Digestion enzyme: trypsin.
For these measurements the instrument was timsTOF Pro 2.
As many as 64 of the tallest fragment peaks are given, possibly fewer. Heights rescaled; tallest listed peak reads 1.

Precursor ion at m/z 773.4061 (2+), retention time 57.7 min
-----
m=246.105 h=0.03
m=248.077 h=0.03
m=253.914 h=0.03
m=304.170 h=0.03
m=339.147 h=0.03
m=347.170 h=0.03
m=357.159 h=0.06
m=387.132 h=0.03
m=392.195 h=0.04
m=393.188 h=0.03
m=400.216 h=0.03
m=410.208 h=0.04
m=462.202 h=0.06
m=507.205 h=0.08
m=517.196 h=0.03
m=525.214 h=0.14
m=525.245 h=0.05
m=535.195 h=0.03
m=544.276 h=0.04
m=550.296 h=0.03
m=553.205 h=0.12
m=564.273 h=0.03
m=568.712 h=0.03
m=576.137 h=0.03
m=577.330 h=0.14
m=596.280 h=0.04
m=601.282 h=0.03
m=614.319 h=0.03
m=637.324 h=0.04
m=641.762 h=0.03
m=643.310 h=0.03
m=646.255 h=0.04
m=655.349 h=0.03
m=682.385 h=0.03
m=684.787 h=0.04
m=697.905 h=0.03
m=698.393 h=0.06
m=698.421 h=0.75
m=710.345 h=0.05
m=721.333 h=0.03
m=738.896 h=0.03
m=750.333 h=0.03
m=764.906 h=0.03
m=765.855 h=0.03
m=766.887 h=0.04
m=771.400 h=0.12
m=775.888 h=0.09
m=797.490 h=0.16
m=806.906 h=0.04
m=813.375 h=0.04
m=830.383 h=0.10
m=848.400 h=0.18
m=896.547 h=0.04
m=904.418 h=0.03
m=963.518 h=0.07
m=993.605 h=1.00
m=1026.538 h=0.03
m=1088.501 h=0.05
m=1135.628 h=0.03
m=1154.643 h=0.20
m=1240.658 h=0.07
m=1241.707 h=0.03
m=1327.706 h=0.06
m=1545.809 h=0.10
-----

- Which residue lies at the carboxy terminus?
  Arginine (R).

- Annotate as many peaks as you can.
  y6 (698.421), y7 +V (797.490), y8 +V (896.547), y9 +P (993.605), y10^2 +C[Carbamidomethyl] (577.330), y11 +S (1240.658), y12 +S (1327.706), b5 (553.205), b8 +PVV (848.400), y3-17 (400.216), y10-18 (1135.628), y12-18^2 (655.349), b5-18 (535.195), b8-18 (830.383), a5 (525.214), precursor-17^2 (764.906), precursor (1545.809), internal-C[Carbamidomethyl]PV (357.159)

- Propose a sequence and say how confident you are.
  {"AFSSC[Carbamidomethyl]PVVPLAIER": 0.99}

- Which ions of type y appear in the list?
  y6, y7, y8, y9, y10, y11 and y12.

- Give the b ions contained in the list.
  b5 and b8.

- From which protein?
  Coatomer subunit alpha-1 (At1g62020, Q94A40), residues 966 to 979; the same sequence is also encoded elsewhere (other genes: 1).